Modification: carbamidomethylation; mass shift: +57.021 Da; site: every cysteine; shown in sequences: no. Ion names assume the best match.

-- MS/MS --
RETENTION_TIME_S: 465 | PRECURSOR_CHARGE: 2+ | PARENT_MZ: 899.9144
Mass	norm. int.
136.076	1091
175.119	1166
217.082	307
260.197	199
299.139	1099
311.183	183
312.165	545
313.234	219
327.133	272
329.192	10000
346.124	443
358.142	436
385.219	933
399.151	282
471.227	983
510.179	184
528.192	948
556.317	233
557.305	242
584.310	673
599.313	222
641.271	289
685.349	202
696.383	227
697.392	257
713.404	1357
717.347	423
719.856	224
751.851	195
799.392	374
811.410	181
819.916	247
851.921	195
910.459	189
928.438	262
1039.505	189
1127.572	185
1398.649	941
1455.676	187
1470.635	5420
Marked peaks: 175.119 [y1 +R]; 329.192 [y3 +PG]; 713.404 [y6 +LRD]; 1127.572 [y10]; 327.133 [b2 +YY]; 1470.635 [b12]; 311.183 [y3-H2O]; 312.165 [y3-NH3]; 696.383 [y6-NH3]; 811.410 [y7-NH3]; 1039.505 [y9-NH3]; 1455.676 [y13-NH3]; 299.139 [a2]; 217.082 [internal SE]; 346.124 [internal SEE]; 385.219 [internal DLR]; 136.076 [imm Y]
Interpretation: YYSEEAEVDLRDPGR
Confidence: 90%
PTMs: none; Molecular formula: C77H115N21O29; Theoretical neutral mass: 1797.8170 Da; Mass error: -1.5 ppm; Matched intensity: 74%; Observed mass: 1797.814 Da; Order not fixed by the main ion series: S3-E5, A6-D9, L10-D12, P13-G14

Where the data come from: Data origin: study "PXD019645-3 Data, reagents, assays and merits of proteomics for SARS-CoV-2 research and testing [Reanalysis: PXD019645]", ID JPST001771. Recorded for this sample: material: cells. The enzyme used for digestion was trypsin. Instrument used: Orbitrap Fusion Lumos.